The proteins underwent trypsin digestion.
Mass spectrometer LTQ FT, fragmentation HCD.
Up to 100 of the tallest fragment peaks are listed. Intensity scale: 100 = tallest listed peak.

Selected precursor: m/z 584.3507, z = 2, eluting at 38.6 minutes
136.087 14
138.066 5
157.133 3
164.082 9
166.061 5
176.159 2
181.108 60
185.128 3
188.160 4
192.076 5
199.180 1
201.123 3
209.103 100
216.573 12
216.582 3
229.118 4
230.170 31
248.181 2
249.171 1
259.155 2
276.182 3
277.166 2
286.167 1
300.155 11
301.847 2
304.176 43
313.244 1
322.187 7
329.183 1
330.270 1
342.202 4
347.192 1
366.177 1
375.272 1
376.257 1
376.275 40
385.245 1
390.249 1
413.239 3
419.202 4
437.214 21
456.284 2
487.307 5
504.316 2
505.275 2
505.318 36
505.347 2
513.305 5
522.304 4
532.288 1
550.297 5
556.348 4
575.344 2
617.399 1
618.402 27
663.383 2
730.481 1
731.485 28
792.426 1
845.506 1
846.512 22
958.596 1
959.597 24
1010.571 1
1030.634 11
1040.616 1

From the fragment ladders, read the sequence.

With a charge of 2+, the precursor at m/z 584.3507 amounts to 1166.687 Da as a neutral molecule.

Series: y; read from: C-terminus; start: water plus a proton (19.018):
y1 376.275: +357.257 = K(+229.16)
y2 505.318: +129.043 = E
y3 618.402: +113.084 = L/I
y4 731.485: +113.083 = L/I
y5 846.512: +115.027 = D
y6 959.597: +113.085 = L/I
y7 1030.634: +71.037 = A
Final y -> MH+: 137.06 = H

b series from the N-terminal end, starting value H+ (1.007):
b2 209.103: +208.096 = a gap that could be A + H
b3 322.187: +113.084 = L/I
b4 437.214: +115.027 = D
b5 550.297: +113.083 = L/I
b6 663.383: +113.086 = L/I
b7 792.426: +129.043 = E
Spacing between the final b ion and MH+ minus water: 357.26 = K(+229.16)

Match = HALDLLEK[+229.1629], mass (calc.) = 1166.686 Da. Caveat: nothing in these steps tells L from I.

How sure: almost certain
Interpreted peaks: [(376.275, "y1"), (505.318, "y2"), (618.402, "y3"), (731.485, "y4"), (846.512, "y5"), (959.597, "y6"), (1030.634, "y7"), (209.103, "b2"), (322.187, "b3"), (437.214, "b4"), (550.297, "b5"), (663.383, "b6"), (792.426, "b7"), (487.307, "y2-H2O"), (304.176, "b3-H2O"), (419.202, "b4-H2O"), (532.288, "b5-H2O"), (181.108, "a2"), (522.304, "a5"), (575.344, "prec-H2O++"), (157.133, "int. AL-CO"), (185.128, "int. AL"), (201.123, "int. LD-CO"), (229.118, "int. LD"), (300.155, "int. ALD"), (342.202, "int. LDL"), (413.239, "int. ALDL"), (230.170, "whole tag")]